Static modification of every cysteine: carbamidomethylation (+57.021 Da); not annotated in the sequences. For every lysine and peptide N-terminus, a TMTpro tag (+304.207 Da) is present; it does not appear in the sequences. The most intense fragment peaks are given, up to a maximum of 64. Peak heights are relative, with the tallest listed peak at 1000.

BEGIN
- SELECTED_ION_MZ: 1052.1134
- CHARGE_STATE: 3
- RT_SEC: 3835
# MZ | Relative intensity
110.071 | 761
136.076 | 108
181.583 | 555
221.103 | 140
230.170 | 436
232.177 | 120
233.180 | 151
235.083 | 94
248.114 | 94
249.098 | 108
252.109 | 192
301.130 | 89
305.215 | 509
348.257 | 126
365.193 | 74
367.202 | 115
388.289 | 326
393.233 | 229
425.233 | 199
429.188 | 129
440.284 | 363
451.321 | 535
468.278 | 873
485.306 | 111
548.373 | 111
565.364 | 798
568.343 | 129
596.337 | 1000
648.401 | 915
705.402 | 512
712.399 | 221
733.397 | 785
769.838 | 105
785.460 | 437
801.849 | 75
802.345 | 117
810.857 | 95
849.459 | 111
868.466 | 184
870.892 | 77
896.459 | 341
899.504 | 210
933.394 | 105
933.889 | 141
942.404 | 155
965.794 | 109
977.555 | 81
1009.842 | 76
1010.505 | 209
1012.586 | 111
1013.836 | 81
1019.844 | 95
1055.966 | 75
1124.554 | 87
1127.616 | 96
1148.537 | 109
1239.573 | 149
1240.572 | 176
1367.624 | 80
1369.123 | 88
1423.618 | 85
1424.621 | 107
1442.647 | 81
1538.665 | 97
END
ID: YQHYNNDS[+79.9663]DNT[+79.9663]FDLNHM[+15.9949]NK [99%]
Precursor error: -0.1 ppm
Bonds covered: 11 of 18
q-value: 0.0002
Source protein: Uncharacterized protein (PF3D7_1138700, Q8IHX8)
Protein positions: 1196-1214
Protein's organism: Plasmodium falciparum
Precursor neutral mass: 3153.318 Da
Peak identities: 596.337 -> b2 | 648.401 -> y3-CH4SO | 468.278 -> b1 | 565.364 -> y2 | 733.397 -> b3 | 110.071 -> imm(H) | 451.321 -> y1 | 705.402 -> a3 | 305.215 -> intact tag | 785.460 -> y4-CH4SO | 440.284 -> a1 | 896.459 -> b4 | 393.233 -> y4-CH4SO++ | 712.399 -> y3 | 899.504 -> y5-CH4SO | 1010.505 -> b5 | 425.233 -> y4++ | 252.109 -> int(NH) | 868.466 -> a4 | 1240.572 -> b7 iso1 | 1239.573 -> b7 | 568.343 -> a2 | 429.188 -> int(QHY) | 367.202 -> b3++ | 849.459 -> y4 | 1012.586 -> y6-CH4SO | 136.076 -> imm(Y) | 1424.621 -> b9-H3PO4 iso1 | 1127.616 -> y7-CH4SO | 301.130 -> int(HY) | 1124.554 -> b6 | 1423.618 -> b9-H3PO4 | 365.193 -> int(LNH)

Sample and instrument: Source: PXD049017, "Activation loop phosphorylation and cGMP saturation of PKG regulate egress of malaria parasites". This one is from Plasmodium falciparum 3D7. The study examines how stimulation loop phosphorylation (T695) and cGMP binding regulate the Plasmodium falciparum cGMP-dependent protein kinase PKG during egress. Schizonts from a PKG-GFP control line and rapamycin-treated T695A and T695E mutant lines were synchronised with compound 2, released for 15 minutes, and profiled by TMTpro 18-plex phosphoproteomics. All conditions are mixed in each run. Recorded for this sample: strain: 3D7; material: schizonts; treatment: compound 2 for 2 h then washout for 15 min; extract: phosphopeptides (SMOAC TiO2 and Fe-NTA), high pH reversed-phase fraction; tmt mix: PKG-GFP control, pkg T695A and pkg T695E lines (rapamycin treated), 3 biological x 2 technical replicates; fraction: 4. Enzyme: trypsin. Instrument: Orbitrap Eclipse (fragmentation by HCD).